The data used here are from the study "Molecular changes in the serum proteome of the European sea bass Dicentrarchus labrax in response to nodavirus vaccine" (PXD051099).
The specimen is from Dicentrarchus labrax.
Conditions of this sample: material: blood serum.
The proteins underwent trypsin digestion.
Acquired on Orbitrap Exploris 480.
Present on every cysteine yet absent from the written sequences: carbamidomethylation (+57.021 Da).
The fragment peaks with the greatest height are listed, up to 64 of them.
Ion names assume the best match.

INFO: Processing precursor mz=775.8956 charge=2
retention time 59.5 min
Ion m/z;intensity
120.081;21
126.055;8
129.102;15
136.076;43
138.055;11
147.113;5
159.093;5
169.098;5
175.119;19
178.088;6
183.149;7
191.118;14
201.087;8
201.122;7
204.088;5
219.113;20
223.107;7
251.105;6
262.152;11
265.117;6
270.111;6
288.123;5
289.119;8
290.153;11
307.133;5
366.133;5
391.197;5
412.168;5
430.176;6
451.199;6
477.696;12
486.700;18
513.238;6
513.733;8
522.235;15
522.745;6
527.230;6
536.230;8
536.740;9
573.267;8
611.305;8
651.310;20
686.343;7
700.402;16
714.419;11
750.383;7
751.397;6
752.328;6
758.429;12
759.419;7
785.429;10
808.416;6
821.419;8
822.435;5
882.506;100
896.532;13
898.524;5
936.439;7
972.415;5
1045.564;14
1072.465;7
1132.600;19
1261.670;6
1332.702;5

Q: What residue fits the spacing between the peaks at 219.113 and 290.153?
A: That is a gap of 71.040, so it matches alanine (A) (residue mass 71.037).

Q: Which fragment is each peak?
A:
ion	m/z
immonium F	120.081
immonium Y	136.076
int(PA)	169.098
y1	175.119
a2	191.118
int(AE)	201.087
int(TV)	201.122
b2	219.113
int(SY-CO)	223.107
int(SY)	251.105
a3	262.152
b3	290.153
y6	714.419
y8	882.506
y9	1045.564
y10	1132.600
y12	1332.702

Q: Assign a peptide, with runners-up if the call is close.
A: AFAESYPAPIETVR
Confidence: 99%

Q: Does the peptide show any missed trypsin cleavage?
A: No missed sites.

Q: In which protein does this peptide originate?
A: Alpha-2-macroglobulin (LOC127362165, A0A8P4G730), residues 734 to 747.

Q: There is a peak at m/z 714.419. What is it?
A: m/z 714.419 is due to y6, that is, the last 6 residues (PIETVR), charge 1+.